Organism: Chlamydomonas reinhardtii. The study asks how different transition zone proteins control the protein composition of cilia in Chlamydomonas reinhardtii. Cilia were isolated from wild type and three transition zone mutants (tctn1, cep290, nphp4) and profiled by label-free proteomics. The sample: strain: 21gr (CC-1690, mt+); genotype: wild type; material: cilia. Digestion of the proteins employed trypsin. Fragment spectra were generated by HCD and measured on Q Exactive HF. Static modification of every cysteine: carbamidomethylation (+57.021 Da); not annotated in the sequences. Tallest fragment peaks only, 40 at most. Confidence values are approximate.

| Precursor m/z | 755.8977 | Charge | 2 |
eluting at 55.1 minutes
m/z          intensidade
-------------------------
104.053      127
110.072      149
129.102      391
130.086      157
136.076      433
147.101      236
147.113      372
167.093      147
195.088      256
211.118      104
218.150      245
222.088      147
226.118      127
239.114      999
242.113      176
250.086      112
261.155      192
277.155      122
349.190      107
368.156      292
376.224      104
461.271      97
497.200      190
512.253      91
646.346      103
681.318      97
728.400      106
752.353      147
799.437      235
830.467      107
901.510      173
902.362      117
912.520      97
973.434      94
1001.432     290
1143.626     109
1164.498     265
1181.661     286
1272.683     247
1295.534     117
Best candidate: THEELAAINASLNK
Probability: 0.99
Modifications: none
Molecular formula: C64H107N19O23
Calculated mass: 1509.7787 Da
Intensity explained: 49%
Bond coverage: 10 of 13
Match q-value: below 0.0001
Protein: AAA+ ATPase domain-containing protein (CHLRE_16g685450v5, A0A2K3CUR8)
Location: 756-769
Species: Chlamydomonas reinhardtii
Order not shown by the fragments: T1-H2, N9-A10, S11-L12
Labelled peaks: 110.072: Imm-H; 129.102: y1-H2O; 130.086: y1-NH3; 147.113: y1; 211.118: a2; 239.114: b2; 261.155: y2; 368.156: b3; 461.271: y4; 497.200: b4; 646.346: y6; 681.318: b6; 752.353: b7; 830.467: y8; 901.510: y9; 1143.626: y11; 1272.683: y12